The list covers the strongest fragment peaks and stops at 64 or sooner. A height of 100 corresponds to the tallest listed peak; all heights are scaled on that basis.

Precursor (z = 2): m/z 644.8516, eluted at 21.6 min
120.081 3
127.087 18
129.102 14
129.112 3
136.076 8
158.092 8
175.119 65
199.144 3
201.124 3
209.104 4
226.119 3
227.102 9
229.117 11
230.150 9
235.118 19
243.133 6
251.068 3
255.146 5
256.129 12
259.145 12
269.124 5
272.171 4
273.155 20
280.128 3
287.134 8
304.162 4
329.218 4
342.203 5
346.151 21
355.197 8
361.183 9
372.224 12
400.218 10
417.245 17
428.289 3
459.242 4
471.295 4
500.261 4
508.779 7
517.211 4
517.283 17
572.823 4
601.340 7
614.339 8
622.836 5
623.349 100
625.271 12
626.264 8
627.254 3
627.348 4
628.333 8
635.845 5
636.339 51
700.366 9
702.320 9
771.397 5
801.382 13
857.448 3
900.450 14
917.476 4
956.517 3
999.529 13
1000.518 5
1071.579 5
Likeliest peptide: [+43.0058]-TKVVVSDRGER [0.60]; or TK[+43.0058]VVVSDRGER [0.25]
The fragments leave the site open.
What each peak is (top candidate): 129.112 is imm R, 158.092 is y1-NH3, 175.119 is y1, 199.144 is int(VV), 255.146 is b2-H2O, 256.129 is b2-NH3, 273.155 is b2, 287.134 is y2-NH3, 304.162 is y2, 355.197 is b3-NH3, 361.183 is y3, 372.224 is b3, 459.242 is y8²⁺, 471.295 is b4, 500.261 is y4-NH3, 508.779 is y9²⁺, 517.283 is y4, 572.823 is y10²⁺, 635.845 is precursor-H2O²⁺, 636.339 is precursor-NH3²⁺, 702.320 is y6-NH3, 801.382 is y7-NH3, 900.450 is y8-NH3, 917.476 is y8, 999.529 is y9-NH3

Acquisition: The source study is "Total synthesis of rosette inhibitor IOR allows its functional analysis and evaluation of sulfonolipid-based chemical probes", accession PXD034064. Proteins were subjected to digestion with trypsin.